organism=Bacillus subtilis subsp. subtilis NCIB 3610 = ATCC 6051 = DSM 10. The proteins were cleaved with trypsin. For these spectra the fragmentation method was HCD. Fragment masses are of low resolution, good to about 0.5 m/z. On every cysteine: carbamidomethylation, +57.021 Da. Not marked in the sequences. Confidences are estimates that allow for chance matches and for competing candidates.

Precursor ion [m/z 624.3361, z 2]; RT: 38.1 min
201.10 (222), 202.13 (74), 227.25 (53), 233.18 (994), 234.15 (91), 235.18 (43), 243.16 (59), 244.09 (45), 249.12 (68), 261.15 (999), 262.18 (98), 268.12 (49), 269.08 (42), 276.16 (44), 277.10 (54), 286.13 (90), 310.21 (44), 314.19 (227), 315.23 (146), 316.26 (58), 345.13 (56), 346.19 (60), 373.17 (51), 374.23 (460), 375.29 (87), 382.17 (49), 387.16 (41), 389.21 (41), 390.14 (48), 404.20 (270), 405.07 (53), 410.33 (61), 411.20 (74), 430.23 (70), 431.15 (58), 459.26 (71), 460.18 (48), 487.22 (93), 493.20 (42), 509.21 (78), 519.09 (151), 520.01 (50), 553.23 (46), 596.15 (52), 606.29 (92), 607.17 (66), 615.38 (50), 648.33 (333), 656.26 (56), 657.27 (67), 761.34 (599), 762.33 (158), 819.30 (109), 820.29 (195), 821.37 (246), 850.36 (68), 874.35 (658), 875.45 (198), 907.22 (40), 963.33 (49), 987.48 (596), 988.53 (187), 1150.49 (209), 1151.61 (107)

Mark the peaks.
m/z 261.15: b2
m/z 233.18: a2
m/z 874.35: y7
m/z 761.34: y6
m/z 987.48: y8
m/z 374.23: b3
m/z 648.33: y5
m/z 404.20: y3
m/z 1150.49: y9
m/z 875.45: y7 M+1
m/z 988.53: y8 M+1
m/z 762.33: y6 M+1
m/z 519.09: y4
m/z 1151.61: y9 M+1
m/z 487.22: b4
m/z 375.29: b3 M+1
m/z 459.26: a4
m/z 346.19: a3
m/z 243.16: b2-H2O
m/z 405.07: y3 M+1
m/z 615.38: precursor-H2O 2+
m/z 520.01: y4 M+1
m/z 276.16: y2
m/z 387.16: y3-NH3

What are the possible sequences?
PYIILEDQTR
Certainty: very high